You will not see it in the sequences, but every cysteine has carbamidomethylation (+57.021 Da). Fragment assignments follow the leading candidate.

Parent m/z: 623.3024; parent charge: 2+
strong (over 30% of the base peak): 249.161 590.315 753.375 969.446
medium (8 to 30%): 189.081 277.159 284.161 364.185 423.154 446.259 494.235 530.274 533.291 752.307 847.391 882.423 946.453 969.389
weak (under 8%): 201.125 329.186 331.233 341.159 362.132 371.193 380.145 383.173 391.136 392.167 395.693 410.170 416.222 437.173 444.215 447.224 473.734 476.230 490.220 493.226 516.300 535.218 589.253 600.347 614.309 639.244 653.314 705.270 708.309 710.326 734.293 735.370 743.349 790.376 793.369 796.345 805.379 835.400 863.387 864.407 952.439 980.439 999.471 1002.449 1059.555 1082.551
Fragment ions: 969.446: y9 | 249.161: a2 | 590.315: y6 | 753.375: y7 | 364.185: b3 | 277.159: b2 | 882.423: y8 | 446.259: y4 | 533.291: y5 | 380.145: int(SEY) | 331.233: y3 | 864.407: y8-H2O | 493.226: b4 | 952.439: y9-NH3 | 476.230: y9-H2O++ | 201.125: y2-NH3 | 1082.551: y10 | 362.132: int(SEY-H2O) | 735.370: y7-H2O
Potential peptides:
1. YISEYGSDLAK (firm, 99%)
Modifications: none
Formula: C56H84N12O20
Monoisotopic mass: 1244.5925 Da
Precursor error: -1.8 ppm
Share of listed intensity explained: 55%
Bonds covered: 8 of 10
From protein: Pyrophosphate--fructose 6-phosphate 1-phosphotransferase (pfp, A3DCA6)
Position in protein: 254-264
Organism: Acetivibrio thermocellus
Observed mass: 1244.590 Da

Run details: Sample from Acetivibrio thermocellus DSM 2360. Sample details: strain: DSM 2360; material: secretome; medium: MTC medium with cellobiose. Cleavage enzyme: trypsin. MS used: timsTOF HT.